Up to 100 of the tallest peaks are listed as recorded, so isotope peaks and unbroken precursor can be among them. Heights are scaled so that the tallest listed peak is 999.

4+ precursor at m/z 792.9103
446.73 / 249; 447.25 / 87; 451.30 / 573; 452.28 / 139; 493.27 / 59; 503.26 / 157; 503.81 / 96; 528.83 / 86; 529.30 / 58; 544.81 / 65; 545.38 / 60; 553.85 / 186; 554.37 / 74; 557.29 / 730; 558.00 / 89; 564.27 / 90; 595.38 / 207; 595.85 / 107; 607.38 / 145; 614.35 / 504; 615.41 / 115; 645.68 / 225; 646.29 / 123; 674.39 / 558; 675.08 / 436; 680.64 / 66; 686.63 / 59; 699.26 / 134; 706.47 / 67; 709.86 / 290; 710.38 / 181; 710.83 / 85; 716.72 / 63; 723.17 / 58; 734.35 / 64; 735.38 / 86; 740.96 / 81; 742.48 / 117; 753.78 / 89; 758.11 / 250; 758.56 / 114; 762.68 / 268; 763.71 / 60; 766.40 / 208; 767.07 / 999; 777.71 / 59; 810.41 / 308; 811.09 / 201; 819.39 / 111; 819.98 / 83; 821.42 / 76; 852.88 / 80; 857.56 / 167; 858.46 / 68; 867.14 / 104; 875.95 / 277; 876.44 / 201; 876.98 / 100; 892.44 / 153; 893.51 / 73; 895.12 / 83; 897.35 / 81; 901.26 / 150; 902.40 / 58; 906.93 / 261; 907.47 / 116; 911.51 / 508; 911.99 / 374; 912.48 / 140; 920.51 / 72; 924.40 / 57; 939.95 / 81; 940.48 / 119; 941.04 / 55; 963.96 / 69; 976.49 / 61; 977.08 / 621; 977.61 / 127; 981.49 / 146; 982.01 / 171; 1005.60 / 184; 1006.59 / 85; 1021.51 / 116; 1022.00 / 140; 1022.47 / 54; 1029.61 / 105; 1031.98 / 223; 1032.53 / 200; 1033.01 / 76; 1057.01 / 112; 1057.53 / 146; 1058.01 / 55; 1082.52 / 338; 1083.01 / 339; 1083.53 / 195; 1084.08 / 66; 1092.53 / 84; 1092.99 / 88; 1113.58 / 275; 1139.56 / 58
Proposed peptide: (+304.21)-SSGAVDALTTDDSILAGYAAQDQYK(+304.21)
Match probability: 0.99
Chemical formula: C125[13C]14H220N30[15N]4O49
Share of listed intensity explained: 32%
Bonds covered: 18 of 24
Protein: Glutamate-binding protein of ABC transporter system (KY5_5909c, A0A291QHD0)
Position in protein: 184-208
Protein's organism: Streptomyces formicae
Fragment matches: 451.30 = y1 | 452.28 = y1 isotope | 493.27 = y5++ | 607.38 = b4 | 614.35 = y2 | 615.41 = y2 isotope | 674.39 = y9++ | 706.47 = b5 | 742.48 = y3 | 810.41 = b14-H2O++ | 819.39 = b14++ | 821.42 = b6 | 857.56 = y4 | 858.46 = y4 isotope | 875.95 = b15++ | 892.44 = b7 | 893.51 = b7 isotope | 911.51 = b16++ | 939.95 = b17++ | 981.49 = y15++ | 1005.60 = b8 | 1006.59 = b8 isotope | 1021.51 = b18++ | 1031.98 = y16++ | 1057.01 = b19++ | 1083.01 = y17++ | 1092.53 = b20++

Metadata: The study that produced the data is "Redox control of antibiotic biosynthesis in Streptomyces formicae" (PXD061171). Sample species: Streptomyces formicae. Sample details: material: whole-cell biomass; medium: SFM agar; time: 5 days growth. Proteolysis was carried out with trypsin. Which instrument and fragmentation? Orbitrap Eclipse and CID. MS2 resolution: low (0.5 m/z tolerance).